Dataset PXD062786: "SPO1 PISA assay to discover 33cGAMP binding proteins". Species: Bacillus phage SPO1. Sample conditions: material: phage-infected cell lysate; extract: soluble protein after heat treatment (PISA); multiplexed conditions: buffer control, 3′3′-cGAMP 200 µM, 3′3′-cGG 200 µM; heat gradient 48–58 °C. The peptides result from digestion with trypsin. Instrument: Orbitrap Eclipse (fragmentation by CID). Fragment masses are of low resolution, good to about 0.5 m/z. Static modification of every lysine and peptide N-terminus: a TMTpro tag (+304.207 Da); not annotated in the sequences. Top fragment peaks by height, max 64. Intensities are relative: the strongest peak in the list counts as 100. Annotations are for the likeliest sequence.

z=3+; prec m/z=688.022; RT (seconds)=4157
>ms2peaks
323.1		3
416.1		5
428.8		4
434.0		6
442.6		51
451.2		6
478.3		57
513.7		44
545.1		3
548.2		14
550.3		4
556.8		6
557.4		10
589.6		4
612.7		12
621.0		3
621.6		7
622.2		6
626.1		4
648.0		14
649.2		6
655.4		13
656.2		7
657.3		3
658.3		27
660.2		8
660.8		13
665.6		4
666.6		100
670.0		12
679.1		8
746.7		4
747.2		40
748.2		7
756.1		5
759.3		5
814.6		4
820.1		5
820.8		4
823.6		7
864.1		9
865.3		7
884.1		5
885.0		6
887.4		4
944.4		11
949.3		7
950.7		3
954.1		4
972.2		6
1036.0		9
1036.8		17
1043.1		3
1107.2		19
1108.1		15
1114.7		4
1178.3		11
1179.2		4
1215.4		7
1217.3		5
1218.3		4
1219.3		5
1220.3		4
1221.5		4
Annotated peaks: y(3) at 416.1; y(4) at 545.1; y(6) at 820.1; y(7) at 949.3; y(8) at 1036.0; y(9) at 1107.2; y(10) at 1178.3; y(10)^2+ at 589.6; y(11)^2+ at 658.3; b(1) at 434.0; b(3) at 648.0; b(4) at 747.2; b(5)^2+ at 442.6; b(6)^2+ at 478.3; b(7)^2+ at 513.7; b(8)^2+ at 557.4; b(9)^2+ at 621.6; b(11)^2+ at 759.3; b(12)^2+ at 823.6; b(14)^2+ at 944.4; b(8)-H2O^2+ at 548.2; b(9)-H2O^2+ at 612.7; b(3) M+1 at 649.2; b(4) M+1 at 748.2; y(9) M+1 at 1108.1; y(10) M+1 at 1179.2
Proposed sequence: ETIVHAASEQM(+15.99)EQLR (0.99)
Elemental formula: C80[13C]7H145N23[15N]2O30S
Monoisotopic mass: 2061.0485 Da
Cleavages seen: 11 of 14
Neutral mass: 2061.044 Da
Residues the ladder does not order: T2-I3, Q10-M11, Q13-L14